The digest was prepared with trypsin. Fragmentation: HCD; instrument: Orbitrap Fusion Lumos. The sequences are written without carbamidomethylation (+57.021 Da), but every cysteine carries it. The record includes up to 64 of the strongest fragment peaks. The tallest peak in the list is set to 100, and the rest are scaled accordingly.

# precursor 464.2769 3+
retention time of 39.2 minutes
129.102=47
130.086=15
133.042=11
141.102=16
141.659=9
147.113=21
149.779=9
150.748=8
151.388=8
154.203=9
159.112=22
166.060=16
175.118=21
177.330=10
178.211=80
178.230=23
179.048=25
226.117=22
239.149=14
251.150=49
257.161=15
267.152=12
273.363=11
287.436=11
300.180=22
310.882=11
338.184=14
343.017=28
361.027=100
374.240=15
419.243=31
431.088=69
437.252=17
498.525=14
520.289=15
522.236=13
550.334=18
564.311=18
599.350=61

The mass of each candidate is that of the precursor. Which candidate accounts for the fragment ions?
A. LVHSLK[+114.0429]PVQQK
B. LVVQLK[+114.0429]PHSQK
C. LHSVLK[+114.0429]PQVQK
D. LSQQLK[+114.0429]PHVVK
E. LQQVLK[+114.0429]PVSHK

Candidate C. The matched b and y ions number 5 for A, 1 for B, 8 for C, 1 for D and 1 for E.

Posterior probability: 99%
Interpreted peaks: y_1-H2O (129.102); y_1-NH3 (130.086); y_1 (147.113); b_2 (251.150); y_2-H2O (257.161); y_5++ (300.180); b_3 (338.184); y_3 (374.240); b_4-H2O (419.243); b_4 (437.252); b_5 (550.334); y_5 (599.350)